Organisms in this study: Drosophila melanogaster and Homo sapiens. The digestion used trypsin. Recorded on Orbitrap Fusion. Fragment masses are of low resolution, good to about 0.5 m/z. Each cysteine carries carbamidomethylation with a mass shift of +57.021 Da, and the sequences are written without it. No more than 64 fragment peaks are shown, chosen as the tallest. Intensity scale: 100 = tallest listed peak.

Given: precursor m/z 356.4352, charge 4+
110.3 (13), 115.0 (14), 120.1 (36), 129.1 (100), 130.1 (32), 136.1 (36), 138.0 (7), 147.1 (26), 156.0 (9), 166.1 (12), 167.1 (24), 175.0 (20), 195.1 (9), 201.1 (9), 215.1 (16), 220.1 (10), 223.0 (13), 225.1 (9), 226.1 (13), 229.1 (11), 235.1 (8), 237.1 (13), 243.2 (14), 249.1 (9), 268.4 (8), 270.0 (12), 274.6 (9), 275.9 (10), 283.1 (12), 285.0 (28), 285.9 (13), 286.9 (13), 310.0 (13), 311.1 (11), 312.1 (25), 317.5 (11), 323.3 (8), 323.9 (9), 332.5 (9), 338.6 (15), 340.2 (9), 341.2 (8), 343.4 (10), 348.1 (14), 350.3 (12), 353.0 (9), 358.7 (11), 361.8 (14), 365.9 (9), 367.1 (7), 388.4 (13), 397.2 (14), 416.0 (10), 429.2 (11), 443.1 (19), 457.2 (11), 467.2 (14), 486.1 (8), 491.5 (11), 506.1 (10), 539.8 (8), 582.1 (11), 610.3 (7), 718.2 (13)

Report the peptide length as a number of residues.
The peptide has 11 residues.

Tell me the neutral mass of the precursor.
1421.712 Da, found by subtracting 1.00728 from the m/z and multiplying the difference by 4.

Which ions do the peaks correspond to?
ion	m/z
y1 +K	147.1
y2 +Y	310.0
y3 +F	457.2
y5++ +QH	361.8
y1-H2O	129.1
b3-NH3	340.2
immonium F	120.1
immonium Y	136.1

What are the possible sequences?
#1 KMPDKTQHFYK (prob. 95%)

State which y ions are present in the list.
y1, y2, y3 and y5.

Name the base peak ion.
The ion y1-H2O gives the peak at m/z 129.1; it corresponds to the last residue (K), charge 1+ after loss of water.

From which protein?
Integrator complex subunit 14 (IntS14, Q9VPY0, Drosophila melanogaster), residues 488 to 498.